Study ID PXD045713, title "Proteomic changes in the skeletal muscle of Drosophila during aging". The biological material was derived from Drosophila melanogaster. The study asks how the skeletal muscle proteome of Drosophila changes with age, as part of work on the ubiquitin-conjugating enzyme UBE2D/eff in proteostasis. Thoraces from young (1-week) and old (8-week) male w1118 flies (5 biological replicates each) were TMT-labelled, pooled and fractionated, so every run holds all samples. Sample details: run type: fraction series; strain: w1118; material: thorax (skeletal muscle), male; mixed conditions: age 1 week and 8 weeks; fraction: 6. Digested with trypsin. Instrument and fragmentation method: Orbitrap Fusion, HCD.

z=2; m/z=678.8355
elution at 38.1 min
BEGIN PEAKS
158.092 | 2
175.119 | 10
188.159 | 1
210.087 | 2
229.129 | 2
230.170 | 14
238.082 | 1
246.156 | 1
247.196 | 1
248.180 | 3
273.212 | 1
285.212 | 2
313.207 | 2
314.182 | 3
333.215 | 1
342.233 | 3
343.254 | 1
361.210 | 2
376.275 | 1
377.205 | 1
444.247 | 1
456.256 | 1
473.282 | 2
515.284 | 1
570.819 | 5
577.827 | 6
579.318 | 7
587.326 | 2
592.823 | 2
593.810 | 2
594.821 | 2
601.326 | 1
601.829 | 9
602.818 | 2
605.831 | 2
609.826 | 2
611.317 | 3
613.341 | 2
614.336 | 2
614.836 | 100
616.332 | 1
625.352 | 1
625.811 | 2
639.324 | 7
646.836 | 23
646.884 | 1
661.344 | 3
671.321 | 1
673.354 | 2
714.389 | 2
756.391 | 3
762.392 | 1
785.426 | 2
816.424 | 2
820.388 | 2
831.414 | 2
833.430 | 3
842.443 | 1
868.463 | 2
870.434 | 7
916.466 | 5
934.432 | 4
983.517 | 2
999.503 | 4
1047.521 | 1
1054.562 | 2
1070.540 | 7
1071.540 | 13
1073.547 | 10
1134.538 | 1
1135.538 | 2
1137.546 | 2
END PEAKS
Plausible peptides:
  [TMT6plex]-M[Oxidation]M[Oxidation]ATGMNIAR, probable
Modified residues: a TMT 6/10/11-plex tag on the N-terminus, oxidation on M1 and oxidation on M2 | Elemental formula: C51[13C]4H98N15[15N]O17S3 | Error: +0.1 ppm | Taxon: Drosophila melanogaster | Residues whose order the peaks leave open: G5-M6, N7-I8
Assignments:
  158.092 y1-NH3+
  175.119 y1+
  229.129 y2-NH3+
  230.170 whole tag
  246.156 y2+
  377.205 b1+
  456.256 y4-NH3+
  473.282 y4+
  646.836 parent-CH4SO++
  661.344 y6+
  762.392 y7+
  820.388 b6-CH4SO+
  833.430 y8+
  916.466 y9-CH4SO+
  934.432 b7-CH4SO+
  1047.521 b8-CH4SO+